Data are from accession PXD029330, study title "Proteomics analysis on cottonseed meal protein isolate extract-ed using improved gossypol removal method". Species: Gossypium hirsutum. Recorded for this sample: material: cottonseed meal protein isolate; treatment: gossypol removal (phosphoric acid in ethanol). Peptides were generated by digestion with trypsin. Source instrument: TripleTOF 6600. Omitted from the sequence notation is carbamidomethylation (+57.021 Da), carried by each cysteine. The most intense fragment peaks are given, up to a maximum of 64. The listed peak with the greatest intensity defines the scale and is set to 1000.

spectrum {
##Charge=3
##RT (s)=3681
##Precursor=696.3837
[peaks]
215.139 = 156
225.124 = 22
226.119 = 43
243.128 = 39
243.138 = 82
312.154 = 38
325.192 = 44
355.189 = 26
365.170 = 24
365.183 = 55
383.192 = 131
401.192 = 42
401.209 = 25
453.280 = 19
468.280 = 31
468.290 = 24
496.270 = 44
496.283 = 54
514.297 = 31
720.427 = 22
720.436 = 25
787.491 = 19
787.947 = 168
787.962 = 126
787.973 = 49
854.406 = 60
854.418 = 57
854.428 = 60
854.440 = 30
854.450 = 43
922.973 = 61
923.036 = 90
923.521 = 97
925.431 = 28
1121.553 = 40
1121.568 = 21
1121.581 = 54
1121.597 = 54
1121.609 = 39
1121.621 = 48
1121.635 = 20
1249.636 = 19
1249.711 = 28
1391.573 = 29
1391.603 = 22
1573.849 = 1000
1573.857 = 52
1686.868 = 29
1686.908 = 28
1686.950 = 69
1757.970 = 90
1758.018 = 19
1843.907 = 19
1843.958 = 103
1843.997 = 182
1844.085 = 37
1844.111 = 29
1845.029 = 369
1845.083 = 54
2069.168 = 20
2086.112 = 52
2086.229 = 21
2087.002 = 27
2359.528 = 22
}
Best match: ELSAIPQVKPVAPFGVCFK
Confidence: 90%
Modified residues: only the fixed ones
Molecular formula: C98H155N23O25S
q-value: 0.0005
Taxon: Gossypium hirsutum
Neutral mass: 2086.129 Da
Order not shown by the fragments: E1-L2, P6-K9, P10-A12, P13-K19
Ions assigned: 215.14 (a2), 225.12 (b2-H2O), 243.14 (b2), 312.15 (b3-H2O), 383.19 (b4-H2O), 401.21 (b4), 496.28 (b5-H2O), 514.30 (b5), 854.42 (y7), 1121.58 (y10), 1573.86 (y14), 1686.95 (y15), 1757.97 (y16), 1845.03 (y17)